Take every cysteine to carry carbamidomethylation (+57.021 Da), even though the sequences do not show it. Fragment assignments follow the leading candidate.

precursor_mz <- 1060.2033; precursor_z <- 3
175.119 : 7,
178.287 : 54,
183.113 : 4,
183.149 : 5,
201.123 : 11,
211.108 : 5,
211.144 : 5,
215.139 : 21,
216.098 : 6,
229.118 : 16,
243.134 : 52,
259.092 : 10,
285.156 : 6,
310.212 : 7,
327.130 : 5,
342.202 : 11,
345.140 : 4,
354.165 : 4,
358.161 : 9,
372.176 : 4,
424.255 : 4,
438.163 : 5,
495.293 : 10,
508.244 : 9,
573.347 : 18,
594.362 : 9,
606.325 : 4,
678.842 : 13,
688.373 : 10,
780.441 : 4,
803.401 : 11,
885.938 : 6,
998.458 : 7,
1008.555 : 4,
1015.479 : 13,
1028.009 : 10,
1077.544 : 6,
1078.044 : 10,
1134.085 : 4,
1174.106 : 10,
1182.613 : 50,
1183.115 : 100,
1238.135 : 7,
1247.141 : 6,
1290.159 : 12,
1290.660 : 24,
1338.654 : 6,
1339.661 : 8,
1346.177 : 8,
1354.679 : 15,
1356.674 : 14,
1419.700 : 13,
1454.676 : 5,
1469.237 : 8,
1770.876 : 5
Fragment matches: y1 +R at 175.119, y4 +ERL at 573.347, y5 +D at 688.373, y6 +D at 803.401, y8 +PD at 1015.479, y8^2 at 508.244, y11 +LVE at 1356.674, y11^2 at 678.842, y14 +WID at 1770.876, y14^2 at 885.938, y17^2 +NAV at 1028.009, y18^2 +V at 1077.544, y19^2 +L at 1134.085, y20^2 +P at 1182.613, y22^2 +SQ at 1290.159, y23^2 +E at 1354.679, b2 +LE at 243.134, b3 +V at 342.202, y8-NH3 at 998.458, y11-H2O at 1338.654, y12-NH3 at 1454.676, y20-NH3^2 at 1174.106, y21-NH3^2 at 1238.135, y23-NH3^2 at 1346.177, a2 at 215.139, internal-PL-CO at 183.149, internal-EV-CO at 201.123, internal-EV-H2O at 211.108, internal-PL at 211.144, internal-SQ at 216.098, internal-EV at 229.118, internal-EE at 259.092, internal-VNA at 285.156, internal-PLV at 310.212, internal-ESQ-H2O at 327.130, internal-ESQ at 345.140, internal-EVE at 358.161, internal-PLVN at 424.255, internal-PLVNA at 495.293, internal-PLVNAV at 594.362, y18^2 iso1 at 1078.044, y20^2 iso1 at 1183.115, y22^2 iso1 at 1290.660, y11-H2O iso1 at 1339.661
Best hit: LEVEESQPLVNAVWIDLVEPDDDERLR [99%]
PTMs: none | Formula: C139H220N36O49 | Precursor mass error: +1.6 ppm | Intensity explained: 84% | Cleavages seen: 15 of 26 | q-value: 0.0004 | Species: Escherichia coli | Order taken from the database: L1-E2, S6-Q7, N11-V13, W14-D16, L17-E19, P20-D21, E24-L26

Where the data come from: Species sampled: Escherichia coli. Sample conditions: run type: fraction series; strain: K12; material: affinity pull-down eluate from cell lysate; genotype: SPA-tagged nusG; treatment: anti-FLAG pull-down, bait NusG; extract: sulfo-SDA crosslinked tryptic peptides, peptide size exclusion fraction; fraction: SEC fraction 06. Proteins were proteolysed with trypsin. MS/MS acquired on Orbitrap Fusion Lumos.